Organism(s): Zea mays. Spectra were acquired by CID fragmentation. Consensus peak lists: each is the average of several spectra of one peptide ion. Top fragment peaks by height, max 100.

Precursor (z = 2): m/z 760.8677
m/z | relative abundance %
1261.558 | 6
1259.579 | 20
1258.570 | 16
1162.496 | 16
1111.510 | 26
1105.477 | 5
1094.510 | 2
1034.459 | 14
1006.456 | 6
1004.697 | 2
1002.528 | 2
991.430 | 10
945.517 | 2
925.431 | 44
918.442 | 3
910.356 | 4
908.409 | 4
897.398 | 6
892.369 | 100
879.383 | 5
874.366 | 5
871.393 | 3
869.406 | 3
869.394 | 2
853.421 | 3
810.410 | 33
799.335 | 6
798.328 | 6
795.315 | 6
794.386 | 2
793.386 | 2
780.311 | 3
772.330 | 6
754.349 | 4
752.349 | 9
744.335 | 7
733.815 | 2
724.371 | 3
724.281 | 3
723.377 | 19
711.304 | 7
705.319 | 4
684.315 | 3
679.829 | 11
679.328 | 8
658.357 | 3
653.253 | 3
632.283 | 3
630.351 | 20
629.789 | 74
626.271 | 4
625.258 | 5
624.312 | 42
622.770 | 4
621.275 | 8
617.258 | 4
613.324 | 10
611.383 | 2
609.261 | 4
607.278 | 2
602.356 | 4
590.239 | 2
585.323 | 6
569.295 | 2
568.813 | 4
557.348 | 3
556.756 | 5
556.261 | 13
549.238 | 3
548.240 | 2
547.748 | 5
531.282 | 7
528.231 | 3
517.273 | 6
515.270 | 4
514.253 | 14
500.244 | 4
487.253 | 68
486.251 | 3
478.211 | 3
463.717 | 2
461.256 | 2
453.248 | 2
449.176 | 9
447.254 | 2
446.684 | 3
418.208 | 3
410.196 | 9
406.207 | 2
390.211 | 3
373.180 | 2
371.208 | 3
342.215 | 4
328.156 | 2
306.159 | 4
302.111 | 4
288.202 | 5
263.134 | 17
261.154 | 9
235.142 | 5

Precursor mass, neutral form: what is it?
1519.721 Da, which is the difference m/z − 1.00728 multiplied by 2.

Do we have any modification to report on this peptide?
No, nothing to report.

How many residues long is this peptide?
Residue count: 12.

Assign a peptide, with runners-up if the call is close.
YVFWDSVHPSQR (99%)

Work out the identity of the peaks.
- 235.142: a2
- 263.134: b2
- 302.111: internal WD
- 373.180: y3-NH3
- 390.211: y3
- 410.196: b3
- 449.176: internal FWD
- 487.253: y4
- 547.748: y9-NH3++
- 548.240: internal VFWD
- 556.261: y9++
- 556.756: y9++ iso1
- 607.278: y5-NH3
- 621.275: y10-NH3++
- 624.312: y5
- 629.789: y10++
- 679.328: y11++
- 679.829: y11++ iso1
- 711.304: b5
- 723.377: y6
- 724.371: y6 iso1
- 752.349: precursor-NH3++
- 780.311: b6-H2O
- 793.386: y7-NH3
- 798.328: b6
- 799.335: b6 iso1
- 810.410: y7
- 869.406: a7
- 879.383: b7-H2O
- 897.398: b7
- 908.409: y8-NH3
- 925.431: y8
- 1006.456: a8
- 1034.459: b8
- 1111.510: y9
- 1258.570: y10
- 1259.579: y10 iso1

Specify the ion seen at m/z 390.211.
The identity of the m/z 390.211 peak is y3: the last 3 residues (SQR), charge 1+.

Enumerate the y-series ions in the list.
y3, y4, y5, y6, y7, y8, y9, y10 and y11.

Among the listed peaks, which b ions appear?
b2, b3, b5, b6, b7 and b8.